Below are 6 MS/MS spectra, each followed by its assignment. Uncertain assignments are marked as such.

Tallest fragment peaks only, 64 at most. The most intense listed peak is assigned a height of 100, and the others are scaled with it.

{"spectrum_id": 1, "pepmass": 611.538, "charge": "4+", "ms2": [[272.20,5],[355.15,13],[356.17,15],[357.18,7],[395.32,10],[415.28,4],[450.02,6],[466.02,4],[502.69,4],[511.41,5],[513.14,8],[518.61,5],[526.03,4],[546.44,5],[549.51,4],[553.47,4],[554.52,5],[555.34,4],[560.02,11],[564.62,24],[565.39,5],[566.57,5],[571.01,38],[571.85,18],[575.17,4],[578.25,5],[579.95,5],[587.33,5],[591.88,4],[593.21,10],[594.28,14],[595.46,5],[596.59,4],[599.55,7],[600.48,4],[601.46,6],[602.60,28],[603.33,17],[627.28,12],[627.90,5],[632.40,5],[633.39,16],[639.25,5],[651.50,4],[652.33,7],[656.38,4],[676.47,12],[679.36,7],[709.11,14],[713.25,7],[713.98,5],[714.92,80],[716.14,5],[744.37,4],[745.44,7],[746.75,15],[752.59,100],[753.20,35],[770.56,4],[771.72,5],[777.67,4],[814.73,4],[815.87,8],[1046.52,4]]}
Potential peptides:
* GMLDEGEASKN[+0.9840]GIDGNNIHPAFR [30%]
* GMLDEGEASKNGIDGNN[+0.9840]IHPAFR [20%]
* GMLDEGEASKNGIDGN[+0.9840]NIHPAFR [20%]
The fragments leave the site open.
Assignments for the leading candidate: 571.01 is y10++, 603.33 is b6, 627.28 is y5 or y11++, 633.39 is y18+++, 676.47 is y19+++, 714.92 is y20+++, 752.59 is y21+++

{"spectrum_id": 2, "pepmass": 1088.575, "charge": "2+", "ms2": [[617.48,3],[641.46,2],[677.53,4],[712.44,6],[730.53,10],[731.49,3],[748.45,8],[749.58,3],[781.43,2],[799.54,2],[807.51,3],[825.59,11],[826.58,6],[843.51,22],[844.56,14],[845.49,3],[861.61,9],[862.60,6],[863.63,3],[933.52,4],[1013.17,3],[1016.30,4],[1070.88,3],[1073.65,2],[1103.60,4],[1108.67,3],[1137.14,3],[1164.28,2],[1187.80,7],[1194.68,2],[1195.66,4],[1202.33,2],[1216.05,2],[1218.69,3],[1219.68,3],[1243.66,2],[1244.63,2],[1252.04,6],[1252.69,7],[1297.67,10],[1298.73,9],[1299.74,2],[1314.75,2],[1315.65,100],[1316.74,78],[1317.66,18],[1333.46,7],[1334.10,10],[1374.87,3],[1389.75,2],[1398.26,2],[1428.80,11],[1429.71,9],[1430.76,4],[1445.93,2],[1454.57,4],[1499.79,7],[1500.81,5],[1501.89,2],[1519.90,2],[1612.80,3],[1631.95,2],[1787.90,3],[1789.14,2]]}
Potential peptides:
* LTFTTLALPN[+0.9840]GLADSDGVEIK [98%]
Molecular formula: C97H158N22O34
Assignments: 677.53 is b6, 730.53 is b7-H2O, 731.49 is b7-H2O isotope, 748.45 is b7, 749.58 is b7 isotope, 843.51 is b8-H2O, 844.56 is b8-H2O isotope, 861.61 is b8, 933.52 is y9, 1073.65 is b10, 1103.60 is y11, 1218.69 is y12, 1243.66 is b12, 1244.63 is b12 isotope, 1297.67 is y13-H2O or b13-NH3, 1314.75 is b13, 1315.65 is y13, 1316.74 is y13 isotope, 1428.80 is y14, 1612.80 is y16, 1631.95 is b16, 1787.90 is b18

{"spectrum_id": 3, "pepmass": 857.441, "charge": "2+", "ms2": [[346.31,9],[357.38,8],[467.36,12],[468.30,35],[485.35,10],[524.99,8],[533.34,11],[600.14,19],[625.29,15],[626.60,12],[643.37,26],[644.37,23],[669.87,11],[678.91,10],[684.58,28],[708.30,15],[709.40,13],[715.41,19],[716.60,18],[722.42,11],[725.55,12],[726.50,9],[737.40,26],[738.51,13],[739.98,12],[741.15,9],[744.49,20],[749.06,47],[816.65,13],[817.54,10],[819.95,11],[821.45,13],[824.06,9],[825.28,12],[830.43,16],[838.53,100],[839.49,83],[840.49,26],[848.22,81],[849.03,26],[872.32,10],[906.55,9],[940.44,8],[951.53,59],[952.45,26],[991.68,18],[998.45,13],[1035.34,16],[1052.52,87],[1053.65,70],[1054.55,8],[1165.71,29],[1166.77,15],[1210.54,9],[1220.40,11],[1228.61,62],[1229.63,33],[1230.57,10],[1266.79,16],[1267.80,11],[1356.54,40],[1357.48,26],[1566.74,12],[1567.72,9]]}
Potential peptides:
* TDETTLTITHDQPIK isolated at M+1 [99%]
Molecular formula: C73H121N19O28
Assignments: 346.31 is b3, 357.38 is y3, 467.36 is y4-H2O or y8-H2O++, 468.30 is y4-NH3, 485.35 is y4, 600.14 is y5, 643.37 is b6-H2O, 684.58 is y12++, 737.40 is y6, 738.51 is y6 isotope, 744.49 is b7-H2O, 749.06 is y13++, 821.45 is y7-NH3, 838.53 is y7, 848.22 is parent-H2O++, 951.53 is y8, 952.45 is y8 isotope, 1052.52 is y9, 1053.65 is y9 isotope, 1165.71 is y10, 1166.77 is y10 isotope, 1210.54 is b11-H2O, 1228.61 is b11, 1229.63 is b11 isotope, 1266.79 is y11, 1267.80 is y11 isotope, 1356.54 is b12, 1357.48 is b12 isotope, 1566.74 is b14, 1567.72 is b14 isotope

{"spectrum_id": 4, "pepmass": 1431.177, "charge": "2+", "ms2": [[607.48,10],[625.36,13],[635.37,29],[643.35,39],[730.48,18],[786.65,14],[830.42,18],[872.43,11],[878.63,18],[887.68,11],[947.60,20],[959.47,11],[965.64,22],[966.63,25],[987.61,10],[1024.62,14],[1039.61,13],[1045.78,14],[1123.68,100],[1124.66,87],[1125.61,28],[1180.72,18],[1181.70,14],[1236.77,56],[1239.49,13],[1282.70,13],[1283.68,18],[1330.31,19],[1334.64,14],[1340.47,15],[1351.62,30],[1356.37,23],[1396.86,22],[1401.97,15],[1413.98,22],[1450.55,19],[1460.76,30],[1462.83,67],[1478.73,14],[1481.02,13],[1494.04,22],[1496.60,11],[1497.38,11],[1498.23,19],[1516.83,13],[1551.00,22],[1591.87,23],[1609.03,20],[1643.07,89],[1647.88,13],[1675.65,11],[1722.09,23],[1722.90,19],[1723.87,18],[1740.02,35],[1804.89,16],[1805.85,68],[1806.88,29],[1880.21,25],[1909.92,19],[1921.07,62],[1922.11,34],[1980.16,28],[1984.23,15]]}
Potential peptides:
* SVNGVNASVLDYYQN[+0.9840]IGTSENPVYEK [60%]
* SVN[+0.9840]GVNASVLDYYQNIGTSENPVYEK [5%]
The fragments leave the site open.
Assignments for the leading candidate: 625.36 is b7-NH3, 635.37 is y5, 878.63 is y7, 947.60 is y8-H2O, 965.64 is y8, 1039.61 is b11-NH3, 1123.68 is y10, 1124.66 is y10 isotope, 1236.77 is y11, 1351.62 is y12, 1462.83 is y13-NH3, 1643.07 is y14, 1722.09 is b16-NH3, 1722.90 is b16-NH3 isotope, 1805.85 is y15, 1806.88 is y15 isotope, 1921.07 is y16, 1922.11 is y16 isotope, 1984.23 is b19

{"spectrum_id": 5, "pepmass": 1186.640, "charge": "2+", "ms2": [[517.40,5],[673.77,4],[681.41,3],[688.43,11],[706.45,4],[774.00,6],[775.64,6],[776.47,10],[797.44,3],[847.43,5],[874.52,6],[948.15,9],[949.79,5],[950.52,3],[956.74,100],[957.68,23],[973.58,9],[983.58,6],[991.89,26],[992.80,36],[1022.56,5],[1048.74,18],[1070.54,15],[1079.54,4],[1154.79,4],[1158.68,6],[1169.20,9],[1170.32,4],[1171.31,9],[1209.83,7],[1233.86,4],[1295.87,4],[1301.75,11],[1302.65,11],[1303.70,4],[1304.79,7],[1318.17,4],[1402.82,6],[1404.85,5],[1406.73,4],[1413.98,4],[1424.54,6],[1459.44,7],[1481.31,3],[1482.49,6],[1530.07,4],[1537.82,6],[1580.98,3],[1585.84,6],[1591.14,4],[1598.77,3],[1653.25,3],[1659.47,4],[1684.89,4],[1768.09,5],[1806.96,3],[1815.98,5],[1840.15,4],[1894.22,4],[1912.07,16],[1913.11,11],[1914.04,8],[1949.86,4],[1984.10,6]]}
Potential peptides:
* YIIAPN[+0.9840]GLQVGEEIVSGNSVAIK [80%]
Assignments: 517.40 is y5, 688.43 is y7, 775.64 is y8, 874.52 is y9, 956.74 is y19++, 991.89 is y20++, 1048.74 is y21++, 1070.54 is b10, 1302.65 is y13, 1303.70 is y13 isotope, 1580.98 is b15-NH3, 1684.89 is b16, 1912.07 is y19, 1913.11 is y19 isotope

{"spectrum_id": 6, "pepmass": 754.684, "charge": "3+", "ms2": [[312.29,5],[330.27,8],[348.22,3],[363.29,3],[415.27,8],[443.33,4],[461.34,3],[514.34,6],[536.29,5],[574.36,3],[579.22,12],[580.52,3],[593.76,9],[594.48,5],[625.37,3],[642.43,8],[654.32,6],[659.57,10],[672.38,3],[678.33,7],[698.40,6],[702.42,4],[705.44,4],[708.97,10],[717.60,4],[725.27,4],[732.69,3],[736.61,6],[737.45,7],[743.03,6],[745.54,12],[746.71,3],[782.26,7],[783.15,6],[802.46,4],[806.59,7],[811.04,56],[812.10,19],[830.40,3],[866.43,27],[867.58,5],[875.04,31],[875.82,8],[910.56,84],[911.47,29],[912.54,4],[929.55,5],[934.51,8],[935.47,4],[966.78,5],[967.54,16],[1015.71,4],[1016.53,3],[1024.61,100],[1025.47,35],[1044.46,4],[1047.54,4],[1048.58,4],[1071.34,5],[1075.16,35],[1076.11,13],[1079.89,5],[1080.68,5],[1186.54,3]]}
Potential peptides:
* ITDIAQGFVMN[+0.9840]GENVEDHSGK [95%]
Molecular formula: C95H148N26O36S
Assignments: 312.29 is b3-H2O, 330.27 is b3, 415.27 is a4, 443.33 is b4, 514.34 is b5, 536.29 is y10++, 593.76 is y11++, 642.43 is b6, 654.32 is y6-H2O, 659.57 is y12++, 672.38 is y6, 708.97 is y13++, 811.04 is y15++, 875.04 is y16++, 910.56 is y17++, 1024.61 is y19++, 1075.16 is y20++, 1186.54 is y11

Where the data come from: The study's record names Bathymodiolus thermophilus and Bathymodiolus azoricus. Conditions of this sample: material: gill tissue. The proteins underwent trypsin digestion. The fragment scans are low resolution (about ±0.5 m/z).